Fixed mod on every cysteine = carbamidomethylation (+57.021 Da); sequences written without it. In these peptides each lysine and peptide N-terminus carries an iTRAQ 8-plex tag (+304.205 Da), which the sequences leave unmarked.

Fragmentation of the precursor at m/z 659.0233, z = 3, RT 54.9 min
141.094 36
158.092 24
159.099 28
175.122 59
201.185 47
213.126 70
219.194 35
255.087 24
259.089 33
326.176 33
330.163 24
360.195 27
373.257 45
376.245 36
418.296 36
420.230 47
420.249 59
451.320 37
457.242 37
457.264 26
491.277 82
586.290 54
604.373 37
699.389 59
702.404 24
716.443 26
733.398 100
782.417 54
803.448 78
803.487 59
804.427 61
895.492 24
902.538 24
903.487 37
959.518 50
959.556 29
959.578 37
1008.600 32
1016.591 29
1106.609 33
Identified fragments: 175.122 -> y1; 586.290 -> y5; 699.389 -> y6; 491.277 -> b2; 733.398 -> b4; 804.427 -> b5; 1016.591 -> b7; 158.092 -> y1-NH3; 782.417 -> y7-CH4SO; 895.492 -> y8-CH4SO
Best candidate: DAIEAVLLM[+15.9949]IENPAR
Confidence: almost certain, 99%
Modified residues: oxidation on M9; Chemical formula: C79[13C]7H147N22[15N]O27S; Intensity explained: 32%; Cleavages seen: 7 of 14; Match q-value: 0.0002; Precursor neutral mass: 1974.048 Da

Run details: Species: Arachis hypogaea. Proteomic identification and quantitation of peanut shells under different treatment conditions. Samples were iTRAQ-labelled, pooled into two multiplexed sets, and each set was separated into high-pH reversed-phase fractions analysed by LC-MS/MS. The sample: run type: fraction series; material: shell; extract: high-pH reversed-phase peptide fraction; itraq channels: mixed treatment conditions. Cleavage enzyme: trypsin. Analysis was carried out on TripleTOF 5600.